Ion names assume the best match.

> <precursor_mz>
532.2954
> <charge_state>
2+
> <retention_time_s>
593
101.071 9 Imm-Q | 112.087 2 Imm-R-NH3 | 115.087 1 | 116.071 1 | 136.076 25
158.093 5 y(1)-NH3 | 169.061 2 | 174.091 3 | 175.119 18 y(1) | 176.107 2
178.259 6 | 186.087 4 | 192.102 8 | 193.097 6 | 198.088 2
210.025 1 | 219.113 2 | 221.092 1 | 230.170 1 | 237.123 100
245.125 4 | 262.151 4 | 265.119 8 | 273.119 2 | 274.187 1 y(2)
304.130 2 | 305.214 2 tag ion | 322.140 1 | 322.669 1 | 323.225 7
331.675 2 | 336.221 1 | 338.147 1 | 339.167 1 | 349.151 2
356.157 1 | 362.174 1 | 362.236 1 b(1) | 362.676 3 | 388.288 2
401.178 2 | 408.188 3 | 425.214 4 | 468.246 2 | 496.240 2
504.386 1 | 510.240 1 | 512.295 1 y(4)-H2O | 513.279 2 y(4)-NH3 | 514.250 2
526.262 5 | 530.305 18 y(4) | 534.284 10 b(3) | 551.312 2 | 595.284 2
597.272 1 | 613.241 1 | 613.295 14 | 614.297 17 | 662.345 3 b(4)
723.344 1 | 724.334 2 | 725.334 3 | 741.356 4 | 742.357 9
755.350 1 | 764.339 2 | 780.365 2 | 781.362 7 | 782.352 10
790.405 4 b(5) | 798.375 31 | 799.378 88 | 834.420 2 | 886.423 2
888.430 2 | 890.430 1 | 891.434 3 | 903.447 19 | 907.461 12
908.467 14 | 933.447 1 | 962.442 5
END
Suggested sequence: [TMTpro]-GGDQQVR, probability 0.90
Formula: C37[13C]7H75N13[15N]2O15
Calculated mass: 1062.5743 Da
Error: +1.9 ppm
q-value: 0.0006

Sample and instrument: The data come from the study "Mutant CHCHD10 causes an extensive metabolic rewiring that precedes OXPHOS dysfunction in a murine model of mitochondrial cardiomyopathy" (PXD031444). Species: Mus musculus. Sample conditions: material: heart. Proteins were digested with trypsin. Instrument: Orbitrap Fusion Lumos; fragmentation: HCD.